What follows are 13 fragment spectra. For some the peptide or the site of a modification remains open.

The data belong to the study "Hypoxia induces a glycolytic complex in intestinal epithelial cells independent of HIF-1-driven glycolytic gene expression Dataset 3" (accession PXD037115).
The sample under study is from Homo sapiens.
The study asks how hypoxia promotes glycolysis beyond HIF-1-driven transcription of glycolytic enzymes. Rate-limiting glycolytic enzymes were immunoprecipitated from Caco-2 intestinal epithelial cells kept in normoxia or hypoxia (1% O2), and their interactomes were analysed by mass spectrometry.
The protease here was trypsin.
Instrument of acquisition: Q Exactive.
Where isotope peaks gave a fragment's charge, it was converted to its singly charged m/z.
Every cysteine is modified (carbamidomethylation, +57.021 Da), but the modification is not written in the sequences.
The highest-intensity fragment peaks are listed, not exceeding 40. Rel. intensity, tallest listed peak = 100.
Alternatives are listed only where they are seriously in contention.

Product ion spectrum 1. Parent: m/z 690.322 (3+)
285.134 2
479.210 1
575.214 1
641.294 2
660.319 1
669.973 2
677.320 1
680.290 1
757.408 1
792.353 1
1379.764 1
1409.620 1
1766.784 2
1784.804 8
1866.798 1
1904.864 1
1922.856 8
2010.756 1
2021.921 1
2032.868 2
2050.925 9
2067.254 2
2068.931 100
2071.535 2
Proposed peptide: unassigned

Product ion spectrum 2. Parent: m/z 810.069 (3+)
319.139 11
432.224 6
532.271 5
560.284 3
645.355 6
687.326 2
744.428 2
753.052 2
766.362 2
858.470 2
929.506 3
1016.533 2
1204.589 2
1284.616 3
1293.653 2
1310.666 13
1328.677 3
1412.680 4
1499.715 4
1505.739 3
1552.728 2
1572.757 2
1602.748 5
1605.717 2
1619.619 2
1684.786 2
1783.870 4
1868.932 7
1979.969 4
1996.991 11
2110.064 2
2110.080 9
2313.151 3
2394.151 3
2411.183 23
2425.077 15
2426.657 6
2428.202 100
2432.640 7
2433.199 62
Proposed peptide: unknown

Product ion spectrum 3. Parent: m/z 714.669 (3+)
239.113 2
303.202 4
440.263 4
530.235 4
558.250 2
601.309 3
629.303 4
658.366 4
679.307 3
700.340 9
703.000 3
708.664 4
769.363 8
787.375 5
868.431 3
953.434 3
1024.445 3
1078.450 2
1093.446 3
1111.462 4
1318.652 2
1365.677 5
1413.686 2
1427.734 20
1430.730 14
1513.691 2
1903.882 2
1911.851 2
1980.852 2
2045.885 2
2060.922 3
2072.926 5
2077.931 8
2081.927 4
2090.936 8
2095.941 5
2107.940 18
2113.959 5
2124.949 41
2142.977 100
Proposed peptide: HTFSGVASVESSSGEAFHVGK plus a sodium ion in place of a proton (+21.982 Da), site not determined
Conf.: tentative, 40%
Identified fragments: 303.202 y3, 440.263 y4, 658.366 y6, 1513.691 y15, 1903.882 y19, 239.113 b2, 530.235 b5, 629.303 b6, 700.340 b7, 787.375 b8, 769.363 b8-H2O, 868.431 b9-H2O, 601.309 a6, 708.664 p-H2O 3+

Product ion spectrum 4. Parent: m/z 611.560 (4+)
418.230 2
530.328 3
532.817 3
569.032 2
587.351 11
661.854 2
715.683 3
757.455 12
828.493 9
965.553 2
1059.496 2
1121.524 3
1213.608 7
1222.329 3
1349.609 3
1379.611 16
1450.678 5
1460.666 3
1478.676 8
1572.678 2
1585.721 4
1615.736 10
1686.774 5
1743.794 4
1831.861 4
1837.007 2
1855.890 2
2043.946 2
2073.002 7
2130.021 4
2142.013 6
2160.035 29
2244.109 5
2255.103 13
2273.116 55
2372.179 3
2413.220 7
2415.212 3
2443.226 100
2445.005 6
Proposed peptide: AVLSAEQLRDEEVHAGLGELLR + a calcium ion in place of two protons (+37.947 Da) (site open)
Conf.: fairly confident, 90%
Identified fragments: 530.328 y4, 587.351 y5, 757.455 y7, 828.493 y8, 965.553 y9, 532.817 y10 2+, 661.854 y12 2+, 2073.002 y18, 2160.035 y19, 2273.116 y20, 569.032 y20 4+, 2372.179 y21, 1121.524 b10, 1379.611 b12, 1478.676 b13, 1615.736 b14, 1686.774 b15, 1743.794 b16, 2142.013 y19-H2O, 2255.103 y20-H2O, 1460.666 b13-H2O, 1450.678 a13, 2443.226 p

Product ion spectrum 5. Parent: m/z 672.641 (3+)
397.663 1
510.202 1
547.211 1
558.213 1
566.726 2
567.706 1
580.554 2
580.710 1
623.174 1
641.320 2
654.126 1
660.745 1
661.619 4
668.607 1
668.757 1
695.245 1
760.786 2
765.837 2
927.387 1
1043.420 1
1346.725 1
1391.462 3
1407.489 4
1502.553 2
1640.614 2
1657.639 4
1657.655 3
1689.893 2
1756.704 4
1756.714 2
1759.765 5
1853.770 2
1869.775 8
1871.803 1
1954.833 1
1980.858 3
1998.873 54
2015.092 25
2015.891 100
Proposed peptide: QQTQHAVEGDCDIHVLK + a potassium ion in place of a proton (+37.956 Da) (site open)
Conf.: tentative, 40%
Identified fragments: 765.837 y13 2+, 1759.765 y15, 566.726 b10 2+, 1407.489 b12, 760.786 b13 2+, 1657.639 b14, 1756.714 b15, 1869.775 b16, 558.213 b10-NH3 2+, 695.245 b12-H2O 2+, 1502.553 b13-H2O, 1640.614 b14-NH3, 2015.891 p

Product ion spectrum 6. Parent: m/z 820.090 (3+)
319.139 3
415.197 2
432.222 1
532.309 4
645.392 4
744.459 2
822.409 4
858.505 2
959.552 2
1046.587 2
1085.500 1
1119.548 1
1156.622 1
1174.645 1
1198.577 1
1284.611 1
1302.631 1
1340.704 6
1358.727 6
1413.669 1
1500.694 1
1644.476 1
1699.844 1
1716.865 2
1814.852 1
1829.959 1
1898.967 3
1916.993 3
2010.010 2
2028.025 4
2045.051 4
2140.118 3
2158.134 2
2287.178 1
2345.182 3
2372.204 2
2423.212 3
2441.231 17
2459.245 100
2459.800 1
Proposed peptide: no reliable match

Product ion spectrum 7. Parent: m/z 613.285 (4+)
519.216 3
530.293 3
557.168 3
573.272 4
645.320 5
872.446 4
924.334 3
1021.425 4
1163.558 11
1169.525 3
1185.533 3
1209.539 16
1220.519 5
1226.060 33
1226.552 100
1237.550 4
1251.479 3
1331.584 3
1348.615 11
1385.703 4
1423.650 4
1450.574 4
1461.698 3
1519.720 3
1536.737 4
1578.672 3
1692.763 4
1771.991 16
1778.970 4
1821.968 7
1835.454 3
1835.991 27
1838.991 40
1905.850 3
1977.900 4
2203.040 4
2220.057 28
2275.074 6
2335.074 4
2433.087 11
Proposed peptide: no reliable match

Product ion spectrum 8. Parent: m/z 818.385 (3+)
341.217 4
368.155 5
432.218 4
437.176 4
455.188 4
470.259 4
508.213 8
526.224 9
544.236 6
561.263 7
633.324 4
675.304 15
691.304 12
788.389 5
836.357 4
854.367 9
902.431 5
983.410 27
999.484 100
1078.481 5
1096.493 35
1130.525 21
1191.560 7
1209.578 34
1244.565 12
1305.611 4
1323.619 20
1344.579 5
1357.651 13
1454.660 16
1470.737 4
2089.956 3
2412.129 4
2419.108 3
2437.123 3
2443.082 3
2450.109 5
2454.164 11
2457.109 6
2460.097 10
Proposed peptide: no confident match

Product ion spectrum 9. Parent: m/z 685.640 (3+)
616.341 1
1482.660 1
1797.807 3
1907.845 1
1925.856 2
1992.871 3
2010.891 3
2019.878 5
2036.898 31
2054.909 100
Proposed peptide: EQSLDALQTHYDELQAR with a potassium ion in place of a proton (+37.956 Da); the site is not settled
Conf.: tentative, 40%
Identified fragments: 616.341 y5, 1797.807 y15, 1925.856 y16, 1907.845 y16-H2O, 2054.909 p

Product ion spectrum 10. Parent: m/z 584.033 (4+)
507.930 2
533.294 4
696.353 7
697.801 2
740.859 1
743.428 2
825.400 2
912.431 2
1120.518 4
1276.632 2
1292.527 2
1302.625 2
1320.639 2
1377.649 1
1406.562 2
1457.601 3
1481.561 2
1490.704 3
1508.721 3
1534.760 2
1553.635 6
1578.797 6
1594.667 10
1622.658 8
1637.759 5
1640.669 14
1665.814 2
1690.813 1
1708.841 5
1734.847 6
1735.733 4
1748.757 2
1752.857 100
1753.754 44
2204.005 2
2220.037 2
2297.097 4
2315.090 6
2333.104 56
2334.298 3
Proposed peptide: IQEIIEQLDVTTSEYEKEK + a calcium ion in place of two protons (+37.947 Da) (site open)
Conf.: tentative, 40%
Identified fragments: 533.294 y4, 696.353 y5, 825.400 y6, 912.431 y7, 2220.037 y18, 1120.518 b9, 1320.639 b11, 1508.721 b13, 1637.759 b14, 1302.625 b11-H2O, 1490.704 b13-H2O, 2333.104 p

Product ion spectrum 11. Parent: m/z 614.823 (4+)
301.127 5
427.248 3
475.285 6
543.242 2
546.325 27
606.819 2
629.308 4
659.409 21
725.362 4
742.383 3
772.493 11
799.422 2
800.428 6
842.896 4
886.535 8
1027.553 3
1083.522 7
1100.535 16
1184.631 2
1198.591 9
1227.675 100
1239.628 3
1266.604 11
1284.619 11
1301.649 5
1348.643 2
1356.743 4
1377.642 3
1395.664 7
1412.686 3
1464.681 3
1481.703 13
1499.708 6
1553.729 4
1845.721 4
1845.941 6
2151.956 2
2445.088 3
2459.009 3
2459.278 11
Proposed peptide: NGFIQS(-18.01)LKDDPSQSANLLAEAKK
Conf.: leaning, 65%
Identified fragments: 475.285 y4, 546.325 y5, 659.409 y6, 772.493 y7, 886.535 y8, 1356.743 y13, 629.308 b6, 742.383 b7, 1100.535 b10, 1284.619 b12, 1412.686 b13, 1499.708 b14, 842.896 b16 2+, 301.127 b3-H2O, 725.362 b7-NH3, 1083.522 b10-NH3, 1266.604 b12-H2O, 1395.664 b13-NH3, 1481.703 b14-H2O, 1553.729 b15-NH3

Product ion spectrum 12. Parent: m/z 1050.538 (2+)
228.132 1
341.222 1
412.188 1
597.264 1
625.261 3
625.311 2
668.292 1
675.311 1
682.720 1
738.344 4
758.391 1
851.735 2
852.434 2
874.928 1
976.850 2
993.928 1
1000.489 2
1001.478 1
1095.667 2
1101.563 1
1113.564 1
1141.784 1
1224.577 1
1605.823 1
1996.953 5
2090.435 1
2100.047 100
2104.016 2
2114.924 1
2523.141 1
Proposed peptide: NAFYEILHLPNLNEEQR
Conf.: leaning, 75%
Identified fragments: 675.311 y5, 625.311 y10 2+, 625.261 b5, 738.344 b6, 1101.563 b9, 597.264 a5, 2100.047 p

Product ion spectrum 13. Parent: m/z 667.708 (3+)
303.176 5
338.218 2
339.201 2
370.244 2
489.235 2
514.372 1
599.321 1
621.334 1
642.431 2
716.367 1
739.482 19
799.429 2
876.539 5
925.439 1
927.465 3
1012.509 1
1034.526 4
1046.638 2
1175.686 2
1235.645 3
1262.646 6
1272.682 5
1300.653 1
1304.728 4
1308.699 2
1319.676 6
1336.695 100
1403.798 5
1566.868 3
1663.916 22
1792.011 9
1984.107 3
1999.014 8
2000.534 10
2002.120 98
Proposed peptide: unknown